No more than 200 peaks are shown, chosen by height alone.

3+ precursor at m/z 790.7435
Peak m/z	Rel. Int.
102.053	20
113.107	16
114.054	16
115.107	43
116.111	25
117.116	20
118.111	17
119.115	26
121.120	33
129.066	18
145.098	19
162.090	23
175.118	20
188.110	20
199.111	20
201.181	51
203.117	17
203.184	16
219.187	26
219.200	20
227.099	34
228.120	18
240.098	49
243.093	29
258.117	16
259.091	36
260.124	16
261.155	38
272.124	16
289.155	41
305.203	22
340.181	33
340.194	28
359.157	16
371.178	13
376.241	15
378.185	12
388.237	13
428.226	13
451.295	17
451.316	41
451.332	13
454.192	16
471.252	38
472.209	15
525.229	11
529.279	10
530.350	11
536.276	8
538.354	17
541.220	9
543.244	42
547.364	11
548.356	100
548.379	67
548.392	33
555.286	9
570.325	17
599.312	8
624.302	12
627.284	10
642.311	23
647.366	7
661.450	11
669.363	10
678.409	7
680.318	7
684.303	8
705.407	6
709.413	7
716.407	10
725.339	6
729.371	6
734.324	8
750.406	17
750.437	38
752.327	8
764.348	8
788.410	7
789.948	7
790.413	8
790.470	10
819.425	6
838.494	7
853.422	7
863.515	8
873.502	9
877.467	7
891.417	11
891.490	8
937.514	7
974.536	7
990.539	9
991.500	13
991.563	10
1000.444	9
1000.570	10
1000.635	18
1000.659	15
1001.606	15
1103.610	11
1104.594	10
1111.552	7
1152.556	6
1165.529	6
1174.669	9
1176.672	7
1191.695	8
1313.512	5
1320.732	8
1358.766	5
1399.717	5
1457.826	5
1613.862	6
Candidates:
1. [Acetyl]-AEQPSSAEAVTEGAPELLPK[iTRAQ8plex] (fairly confident)
Matched intensity: 18%; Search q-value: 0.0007; Neutral mass: 2369.209 Da
Fragment ions: 113.107 is tag reporter; 115.107 is tag reporter; 116.111 is tag reporter; 117.116 is tag reporter; 118.111 is tag reporter; 119.115 is tag reporter; 121.120 is tag reporter; 243.093 is b2; 451.316 is y1; 548.379 is y2; 661.450 is y3; 1000.635 is y6; 1358.766 is y10; 1457.826 is y11

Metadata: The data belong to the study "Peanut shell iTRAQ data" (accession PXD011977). The sample is from Arachis hypogaea. Sample details: run type: fraction series; material: shell; extract: high-pH reversed-phase peptide fraction; itraq channels: mixed treatment conditions. Protease: trypsin. The instrument in this experiment was TripleTOF 5600.